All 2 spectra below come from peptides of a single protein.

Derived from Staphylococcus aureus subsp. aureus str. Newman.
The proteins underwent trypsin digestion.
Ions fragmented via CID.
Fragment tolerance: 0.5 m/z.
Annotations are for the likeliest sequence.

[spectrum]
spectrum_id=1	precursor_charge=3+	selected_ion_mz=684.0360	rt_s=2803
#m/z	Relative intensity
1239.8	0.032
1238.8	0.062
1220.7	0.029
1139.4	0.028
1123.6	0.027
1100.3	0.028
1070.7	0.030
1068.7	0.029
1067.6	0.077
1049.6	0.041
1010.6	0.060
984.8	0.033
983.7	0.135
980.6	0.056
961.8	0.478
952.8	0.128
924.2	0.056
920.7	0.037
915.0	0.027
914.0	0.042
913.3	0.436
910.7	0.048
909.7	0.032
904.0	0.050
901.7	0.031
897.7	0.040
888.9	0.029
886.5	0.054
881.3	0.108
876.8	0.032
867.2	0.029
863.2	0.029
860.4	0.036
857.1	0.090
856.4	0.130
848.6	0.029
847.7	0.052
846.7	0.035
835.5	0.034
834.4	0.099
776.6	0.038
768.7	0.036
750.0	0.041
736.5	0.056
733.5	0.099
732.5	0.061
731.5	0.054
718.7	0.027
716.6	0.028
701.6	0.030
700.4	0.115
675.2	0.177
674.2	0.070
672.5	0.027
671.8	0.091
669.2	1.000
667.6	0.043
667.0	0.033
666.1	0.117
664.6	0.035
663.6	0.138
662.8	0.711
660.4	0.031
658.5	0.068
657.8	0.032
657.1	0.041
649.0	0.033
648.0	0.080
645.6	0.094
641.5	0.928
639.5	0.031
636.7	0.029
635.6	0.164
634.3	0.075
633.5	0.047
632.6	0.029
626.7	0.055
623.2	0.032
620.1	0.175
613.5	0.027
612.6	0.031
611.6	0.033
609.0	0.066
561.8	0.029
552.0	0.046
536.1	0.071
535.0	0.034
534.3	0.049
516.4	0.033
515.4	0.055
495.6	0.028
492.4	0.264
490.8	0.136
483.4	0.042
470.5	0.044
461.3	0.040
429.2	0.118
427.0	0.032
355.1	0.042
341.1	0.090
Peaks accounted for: 490.8 b9++, 492.4 y9++, 515.4 y5, 635.6 b18+++ or y18-H2O+++, 641.5 y18+++, 700.4 y7, 736.5 b7, 856.4 y16++, 886.5 y8, 913.3 y17++, 952.8 b18++ or y18-H2O++, 961.8 y18++, 980.6 b9, 983.7 y9, 984.8 y9 13C, 1067.6 b10, 1068.7 b10 13C, 1070.7 y10
Top hit: [Carbamidomethyl]-APIGRPSPM[Oxidation]SPWGKPTLGK - very likely, 85%

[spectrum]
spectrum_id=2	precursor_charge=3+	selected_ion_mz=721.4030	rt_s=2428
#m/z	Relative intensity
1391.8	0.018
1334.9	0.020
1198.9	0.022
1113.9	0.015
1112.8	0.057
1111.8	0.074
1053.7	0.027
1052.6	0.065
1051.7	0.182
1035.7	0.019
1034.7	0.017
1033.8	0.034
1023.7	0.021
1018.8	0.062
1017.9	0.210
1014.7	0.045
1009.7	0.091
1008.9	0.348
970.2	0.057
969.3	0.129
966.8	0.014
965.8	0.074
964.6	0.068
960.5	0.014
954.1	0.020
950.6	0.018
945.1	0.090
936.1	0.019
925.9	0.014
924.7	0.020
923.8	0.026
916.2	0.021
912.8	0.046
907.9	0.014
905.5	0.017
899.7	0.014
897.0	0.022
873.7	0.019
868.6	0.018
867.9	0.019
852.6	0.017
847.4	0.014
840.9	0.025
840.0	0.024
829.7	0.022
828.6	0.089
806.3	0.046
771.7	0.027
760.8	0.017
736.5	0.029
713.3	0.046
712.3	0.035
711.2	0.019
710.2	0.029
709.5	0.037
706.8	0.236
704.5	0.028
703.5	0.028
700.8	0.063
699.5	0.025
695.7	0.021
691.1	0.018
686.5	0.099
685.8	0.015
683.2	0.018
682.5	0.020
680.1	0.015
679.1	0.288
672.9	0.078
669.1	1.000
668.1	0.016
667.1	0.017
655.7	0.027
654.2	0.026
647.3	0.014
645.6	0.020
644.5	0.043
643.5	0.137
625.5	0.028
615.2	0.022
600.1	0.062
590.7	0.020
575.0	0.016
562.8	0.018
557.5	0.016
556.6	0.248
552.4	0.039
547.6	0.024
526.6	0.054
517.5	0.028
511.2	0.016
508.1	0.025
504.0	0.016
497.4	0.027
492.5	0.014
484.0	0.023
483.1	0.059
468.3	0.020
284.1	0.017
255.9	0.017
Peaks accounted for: 526.6 b10++, 552.4 b5, 556.6 y10++, 600.1 y11++, 625.5 y6-H2O, 643.5 y6, 644.5 y6 13C, 679.1 y19+++, 736.5 b7, 771.7 y7, 828.6 y8, 829.7 y8 13C, 916.2 b17++, 964.6 b9, 969.3 y18++, 1008.9 b19++, 1014.7 y9, 1017.9 y19++, 1051.7 b10, 1052.6 b10 13C, 1111.8 y10, 1112.8 y10 13C, 1198.9 y11, 1391.8 b13
Top hit: [Carbamidomethyl]-APIGRPSPMSPWGKPTLGKK - very likely, 85%

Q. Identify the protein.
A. Large ribosomal subunit protein uL2 (rplB, A6QJ89).

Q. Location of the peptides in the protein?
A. APIGRPSPMSPWGKPTLGK (239-257), APIGRPSPMSPWGKPTLGKK (239-258).

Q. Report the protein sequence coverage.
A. The sequence coverage is 20 of 277 residues, equal to 7%.